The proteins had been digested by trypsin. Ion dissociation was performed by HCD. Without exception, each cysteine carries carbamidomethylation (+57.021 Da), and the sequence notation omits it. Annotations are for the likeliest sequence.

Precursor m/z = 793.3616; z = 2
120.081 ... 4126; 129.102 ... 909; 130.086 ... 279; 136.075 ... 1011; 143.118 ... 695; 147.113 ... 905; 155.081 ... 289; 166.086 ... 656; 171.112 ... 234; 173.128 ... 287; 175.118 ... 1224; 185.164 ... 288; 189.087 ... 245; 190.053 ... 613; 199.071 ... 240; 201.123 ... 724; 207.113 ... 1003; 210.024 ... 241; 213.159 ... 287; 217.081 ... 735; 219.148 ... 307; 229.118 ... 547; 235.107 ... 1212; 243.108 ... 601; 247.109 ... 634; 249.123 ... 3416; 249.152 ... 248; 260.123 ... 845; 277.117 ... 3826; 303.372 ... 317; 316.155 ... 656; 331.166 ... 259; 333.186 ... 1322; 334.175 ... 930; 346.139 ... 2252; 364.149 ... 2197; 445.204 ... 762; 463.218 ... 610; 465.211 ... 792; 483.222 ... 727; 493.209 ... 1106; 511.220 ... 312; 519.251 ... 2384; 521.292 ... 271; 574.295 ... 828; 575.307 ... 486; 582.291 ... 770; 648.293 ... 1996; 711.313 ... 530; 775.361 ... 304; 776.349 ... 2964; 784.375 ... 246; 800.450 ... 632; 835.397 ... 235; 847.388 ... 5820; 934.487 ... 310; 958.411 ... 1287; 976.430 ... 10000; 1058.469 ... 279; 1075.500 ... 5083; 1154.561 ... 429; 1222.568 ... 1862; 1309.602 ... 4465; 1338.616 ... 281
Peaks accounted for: y1 at 175.12, y3 at 333.19, y5 at 519.25, y6 at 648.29, y7 at 776.35, y8 at 847.39, y9 at 976.43, y10 at 1075.50, y11 at 1222.57, y12 at 1309.60, b2 at 277.12, b3 at 364.15, b4 at 511.22, y4-NH3 at 445.20, y9-H2O at 958.41, y10-NH3 at 1058.47, y13-NH3++ at 711.31, b3-H2O at 346.14, b4-H2O at 493.21, a2 at 249.12, a4 at 483.22, int ES-CO at 189.09, int ES-H2O at 199.07, int VE-CO at 201.12, int SF-CO at 207.11, int ES at 217.08, int VE at 229.12, int SF at 235.11, int SFV at 334.18, int ESFV at 463.22, imm. F at 120.08
Ranked matches:
1. FESFVEAQEGEGTR, 99%
Elemental formula: C68H100N18O26
Precursor error: +1.9 ppm
Explained intensity: 80%
Cleavages seen: 10 of 13
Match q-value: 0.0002
Measured neutral mass: 1584.709 Da